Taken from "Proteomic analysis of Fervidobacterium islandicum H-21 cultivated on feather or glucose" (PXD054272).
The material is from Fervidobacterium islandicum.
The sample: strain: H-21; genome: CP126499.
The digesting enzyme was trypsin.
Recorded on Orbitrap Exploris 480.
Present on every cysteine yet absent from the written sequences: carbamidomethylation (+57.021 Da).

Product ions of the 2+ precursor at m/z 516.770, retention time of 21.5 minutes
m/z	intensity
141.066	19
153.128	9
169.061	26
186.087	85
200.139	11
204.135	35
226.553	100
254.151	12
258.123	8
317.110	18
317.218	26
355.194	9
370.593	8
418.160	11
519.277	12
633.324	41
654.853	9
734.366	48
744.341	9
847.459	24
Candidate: ANLTNSDIGK
Confidence: 99%
Mods: none; Molecular formula: C42H73N13O17; Share of listed intensity explained: 63%; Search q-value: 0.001; From protein: GLUG domain-containing protein (NA23_10010, A0AAI8GDW1); Residues: 92-101; Neutral mass: 1031.525 Da
Peak annotations:
- 169.061: b2-NH3+
- 186.087: b2+
- 204.135: y2+
- 317.110: int NSD
- 317.218: y3+
- 418.160: int TNSD
- 519.277: y5+
- 633.324: y6+
- 734.366: y7+
- 847.459: y8+